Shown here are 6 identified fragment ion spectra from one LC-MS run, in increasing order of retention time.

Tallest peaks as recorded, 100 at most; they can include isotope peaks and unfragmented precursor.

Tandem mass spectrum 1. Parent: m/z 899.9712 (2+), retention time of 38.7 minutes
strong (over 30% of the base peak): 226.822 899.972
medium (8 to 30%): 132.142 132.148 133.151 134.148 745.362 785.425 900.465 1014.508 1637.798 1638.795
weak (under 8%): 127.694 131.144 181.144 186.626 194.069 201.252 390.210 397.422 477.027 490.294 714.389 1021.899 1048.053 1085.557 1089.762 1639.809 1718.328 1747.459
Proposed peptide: (tmtpro)-ANSHAPEAVVEGASR
Certainty: 90%
Bond coverage: 4 of 14
Measured neutral mass: 1797.928 Da
Order not shown by the fragments: A1-N2, S3-H4, P6-E11, G12-R15
Marked peaks: 131.144 (reporter ion) | 132.142 (reporter ion) | 132.148 (reporter ion) | 133.151 (reporter ion) | 134.148 (reporter ion) | 390.210 (y4) | 490.294 (b2) | 714.389 (b4) | 785.425 (b5) | 899.972 (p++) | 1014.508 (y10) | 1085.557 (y11)

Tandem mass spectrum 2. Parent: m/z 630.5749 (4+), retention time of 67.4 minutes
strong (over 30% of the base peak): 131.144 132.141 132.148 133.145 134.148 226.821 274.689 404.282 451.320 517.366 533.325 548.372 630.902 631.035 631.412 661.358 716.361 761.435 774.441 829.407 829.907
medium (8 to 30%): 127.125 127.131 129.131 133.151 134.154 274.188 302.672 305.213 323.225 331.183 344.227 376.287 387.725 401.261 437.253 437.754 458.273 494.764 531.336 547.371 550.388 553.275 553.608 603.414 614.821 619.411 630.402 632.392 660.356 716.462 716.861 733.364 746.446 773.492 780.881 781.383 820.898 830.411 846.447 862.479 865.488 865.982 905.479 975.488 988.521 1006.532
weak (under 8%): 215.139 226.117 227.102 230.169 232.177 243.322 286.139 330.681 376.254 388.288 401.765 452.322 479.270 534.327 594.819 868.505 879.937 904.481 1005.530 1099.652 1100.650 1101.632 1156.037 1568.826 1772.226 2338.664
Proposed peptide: (tmtpro)-VEVETPEENTGDVIGDLSRR
Certainty: 99%
Bond coverage: 10 of 19
Measured neutral mass: 2518.270 Da
Order not shown by the fragments: E8-N9, T10-D12, V13-D16, L17-R20
Marked peaks: 127.125 (reporter ion) | 127.131 (reporter ion) | 129.131 (reporter ion) | 131.144 (reporter ion) | 132.141 (reporter ion) | 132.148 (reporter ion) | 133.145 (reporter ion) | 133.151 (reporter ion) | 134.148 (reporter ion) | 134.154 (reporter ion) | 286.139 (internal IGD) | 305.213 (intact tag) | 376.287 (a1) | 404.282 (b1) | 458.273 (y8++) | 531.336 (y4) | 533.325 (b2) | 534.327 (b2 iso1) | 553.275 (y15+++) | 553.608 (y15+++ iso1) | 594.819 (y11++) | 632.392 (b3) | 716.361 (y13++) | 716.861 (y13++ iso1) | 761.435 (b4) | 780.881 (y14++) | 781.383 (y14++ iso1) | 820.898 (y15-NH3++) | 829.407 (y15++) | 829.907 (y15++ iso1) | 830.411 (y15++ iso2) | 862.479 (b5) | 879.937 (y16++)
Likely interfering peptide: (tmtpro)-ANNGLMTLGPAPK(tmtpro) (3+, m/z 631.37): 451.320 (y1) | 548.372 (y2) | 619.411 (y3) | 661.358 (b4) | 716.462 (y4) | 774.441 (b5) | 905.479 (b6) | 1006.532 (b7)

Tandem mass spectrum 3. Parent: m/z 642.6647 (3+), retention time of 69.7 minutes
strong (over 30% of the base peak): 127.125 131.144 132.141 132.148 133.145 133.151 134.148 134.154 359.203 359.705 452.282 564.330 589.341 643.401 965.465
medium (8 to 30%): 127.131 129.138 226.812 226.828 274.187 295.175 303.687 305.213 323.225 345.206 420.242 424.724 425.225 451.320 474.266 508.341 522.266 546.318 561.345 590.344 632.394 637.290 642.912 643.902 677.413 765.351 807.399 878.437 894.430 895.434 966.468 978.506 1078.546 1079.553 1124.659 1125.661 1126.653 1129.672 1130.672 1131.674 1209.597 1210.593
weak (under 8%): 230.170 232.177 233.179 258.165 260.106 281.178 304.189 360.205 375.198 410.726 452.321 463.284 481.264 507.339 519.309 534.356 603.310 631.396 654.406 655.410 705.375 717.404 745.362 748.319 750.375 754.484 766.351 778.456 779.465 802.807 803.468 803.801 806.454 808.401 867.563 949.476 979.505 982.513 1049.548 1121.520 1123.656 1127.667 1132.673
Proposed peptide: (tmtpro)-FHQMLASGFEAEVR
Certainty: 99%
Bond coverage: 11 of 13
Measured neutral mass: 1924.972 Da
Order not shown by the fragments: A11-E12, V13-R14
Marked peaks: 127.125 (reporter ion) | 127.131 (reporter ion) | 129.138 (reporter ion) | 131.144 (reporter ion) | 132.141 (reporter ion) | 132.148 (reporter ion) | 133.145 (reporter ion) | 133.151 (reporter ion) | 134.148 (reporter ion) | 134.154 (reporter ion) | 260.106 (internal QM) | 274.187 (y2) | 295.175 (b2++) | 305.213 (intact tag) | 359.203 (b3++) | 359.705 (b3++ iso1) | 360.205 (b3++ iso2) | 424.724 (b4++) | 425.225 (b4++ iso1) | 452.282 (b1) | 474.266 (y4) | 481.264 (b5++) | 561.345 (a2) | 589.341 (b2) | 590.344 (b2 iso1) | 603.310 (y5) | 717.404 (b3) | 750.375 (y6) | 807.399 (y7) | 808.401 (y7 iso1) | 894.430 (y8) | 895.434 (y8 iso1) | 965.465 (y9) | 966.468 (y9 iso1) | 1078.546 (y10) | 1079.553 (y10 iso1) | 1209.597 (y11) | 1210.593 (y11 iso1)

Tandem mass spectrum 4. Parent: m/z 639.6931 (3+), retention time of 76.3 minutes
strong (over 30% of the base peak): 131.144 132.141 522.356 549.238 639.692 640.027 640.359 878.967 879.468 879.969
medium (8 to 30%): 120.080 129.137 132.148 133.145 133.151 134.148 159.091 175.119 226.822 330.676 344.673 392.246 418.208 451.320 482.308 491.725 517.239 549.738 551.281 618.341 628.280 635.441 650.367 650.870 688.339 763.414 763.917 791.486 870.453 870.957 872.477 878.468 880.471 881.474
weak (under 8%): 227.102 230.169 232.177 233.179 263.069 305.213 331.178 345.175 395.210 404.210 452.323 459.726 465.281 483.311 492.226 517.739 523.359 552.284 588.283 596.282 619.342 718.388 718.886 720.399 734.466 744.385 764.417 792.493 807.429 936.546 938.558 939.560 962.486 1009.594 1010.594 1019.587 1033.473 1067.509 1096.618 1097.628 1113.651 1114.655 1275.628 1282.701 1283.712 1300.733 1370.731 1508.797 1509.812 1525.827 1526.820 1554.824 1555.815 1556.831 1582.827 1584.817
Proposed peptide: (tmtpro)-SPEWSAFGIRPPLR
Certainty: 99%
Bond coverage: 6 of 13
Measured neutral mass: 1916.057 Da
Order not shown by the fragments: P2-E3, S5-A6, F7-R10, P11-L13
Marked peaks: 120.080 (imm F) | 129.137 (reporter ion) | 131.144 (reporter ion) | 132.141 (reporter ion) | 132.148 (reporter ion) | 133.145 (reporter ion) | 133.151 (reporter ion) | 134.148 (reporter ion) | 159.091 (imm W) | 175.119 (y1) | 305.213 (intact tag) | 392.246 (b1) | 465.281 (y4-NH3) | 482.308 (y4) | 483.311 (y4 iso1) | 492.226 (internal WSAF) | 618.341 (b3) | 619.342 (b3 iso1) | 639.692 (p+++) | 650.367 (y11++) | 650.870 (y11++ iso1) | 718.388 (b10++) | 718.886 (b10++ iso1) | 734.466 (y6-NH3) | 763.414 (y13++) | 791.486 (y7-NH3) | 792.493 (y7-NH3 iso1) | 938.558 (y8-NH3) | 939.560 (y8-NH3 iso1) | 962.486 (b6) | 1009.594 (y9-NH3) | 1010.594 (y9-NH3 iso1) | 1096.618 (y10-NH3) | 1097.628 (y10-NH3 iso1) | 1113.651 (y10) | 1114.655 (y10 iso1) | 1282.701 (y11-NH3) | 1283.712 (y11-NH3 iso1) | 1508.797 (y13-NH3) | 1509.812 (y13-NH3 iso1) | 1525.827 (y13) | 1526.820 (y13 iso1)

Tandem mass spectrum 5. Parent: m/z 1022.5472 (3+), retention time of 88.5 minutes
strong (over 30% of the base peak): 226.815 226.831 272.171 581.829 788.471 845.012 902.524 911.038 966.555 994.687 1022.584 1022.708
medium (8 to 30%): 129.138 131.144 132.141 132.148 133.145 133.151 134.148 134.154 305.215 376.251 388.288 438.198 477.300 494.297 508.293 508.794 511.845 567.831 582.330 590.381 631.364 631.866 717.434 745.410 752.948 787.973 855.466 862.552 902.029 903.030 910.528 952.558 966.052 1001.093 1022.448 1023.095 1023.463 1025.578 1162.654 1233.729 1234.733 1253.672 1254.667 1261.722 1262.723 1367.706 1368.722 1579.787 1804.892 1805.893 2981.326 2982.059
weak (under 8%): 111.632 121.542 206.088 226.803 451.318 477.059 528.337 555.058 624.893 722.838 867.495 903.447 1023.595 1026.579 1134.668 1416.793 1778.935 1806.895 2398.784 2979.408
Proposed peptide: (tmtpro)-RGESLPAFVPAGPDNPMGLYAIYIGR
Certainty: 90%
Bond coverage: 8 of 25
Measured neutral mass: 3064.620 Da
Order not shown by the fragments: R1-F8, P10-G12, P13-D14, P16-M17, G18-L19, Y20-I22, Y23-R26
Marked peaks: 129.138 (reporter ion) | 131.144 (reporter ion) | 132.141 (reporter ion) | 132.148 (reporter ion) | 133.145 (reporter ion) | 133.151 (reporter ion) | 134.148 (reporter ion) | 134.154 (reporter ion) | 305.215 (intact tag) | 508.293 (y4) | 581.829 (b8++) | 582.330 (b8++ iso1) | 631.364 (b9++) | 631.866 (b9++ iso1) | 855.466 (y7) | 1025.578 (y9) | 1026.579 (y9 iso1) | 1162.654 (b8) | 1233.729 (a9) | 1234.733 (a9 iso1) | 1253.672 (y11) | 1254.667 (y11 iso1) | 1261.722 (b9) | 1262.723 (b9 iso1) | 1367.706 (y12) | 1579.787 (y14) | 1804.892 (y17) | 1805.893 (y17 iso1) | 1806.895 (y17 iso2)

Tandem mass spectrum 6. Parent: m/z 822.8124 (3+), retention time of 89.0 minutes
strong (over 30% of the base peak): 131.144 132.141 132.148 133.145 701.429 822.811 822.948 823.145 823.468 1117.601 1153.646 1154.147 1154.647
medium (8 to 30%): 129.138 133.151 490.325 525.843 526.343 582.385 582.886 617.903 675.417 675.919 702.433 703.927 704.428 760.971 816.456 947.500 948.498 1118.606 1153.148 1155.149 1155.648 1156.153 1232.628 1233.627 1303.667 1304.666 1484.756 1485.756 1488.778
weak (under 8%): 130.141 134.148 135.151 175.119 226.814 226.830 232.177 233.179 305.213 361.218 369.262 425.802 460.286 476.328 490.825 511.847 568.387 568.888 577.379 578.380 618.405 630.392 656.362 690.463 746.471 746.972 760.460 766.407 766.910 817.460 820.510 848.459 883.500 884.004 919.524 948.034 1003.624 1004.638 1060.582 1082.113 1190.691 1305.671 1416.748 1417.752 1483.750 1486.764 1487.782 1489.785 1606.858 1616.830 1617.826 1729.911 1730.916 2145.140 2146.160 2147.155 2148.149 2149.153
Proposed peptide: (tmtpro)-K(tmtpro)IEALADGIMDAGLVSVR
Certainty: 99%
Bond coverage: 15 of 17
Measured neutral mass: 2465.415 Da
Order not shown by the fragments: G13-L14, S16-V17
Marked peaks: 129.138 (reporter ion) | 130.141 (reporter ion) | 131.144 (reporter ion) | 132.141 (reporter ion) | 132.148 (reporter ion) | 133.145 (reporter ion) | 133.151 (reporter ion) | 134.148 (reporter ion) | 135.151 (reporter ion) | 175.119 (y1) | 305.213 (intact tag) | 361.218 (y3) | 369.262 (b1++) | 425.802 (b2++) | 460.286 (y4) | 490.325 (b3++) | 490.825 (b3++ iso1) | 525.843 (b4++) | 526.343 (b4++ iso1) | 582.385 (b5++) | 582.886 (b5++ iso1) | 617.903 (b6++) | 618.405 (b6++ iso1) | 630.392 (y6) | 675.417 (b7++) | 675.919 (b7++ iso1) | 701.429 (y7) | 702.433 (y7 iso1) | 703.927 (b8++) | 704.428 (b8++ iso1) | 816.456 (y8) | 817.460 (y8 iso1) | 822.811 (p+++) | 823.145 (p+++ iso1) | 883.500 (b11++) | 884.004 (b11++ iso1) | 947.500 (y9) | 948.498 (y9 iso1) | 1060.582 (y10) | 1117.601 (y11) | 1118.606 (y11 iso1) | 1232.628 (y12) | 1233.627 (y12 iso1) | 1303.667 (y13) | 1304.666 (y13 iso1) | 1305.671 (y13 iso2) | 1416.748 (y14) | 1417.752 (y14 iso1) | 1487.782 (y15) | 1616.830 (y16) | 1617.826 (y16 iso1) | 1729.911 (y17) | 1730.916 (y17 iso1)

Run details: Proteolytic enzyme: trypsin. MS used: Orbitrap Fusion Lumos.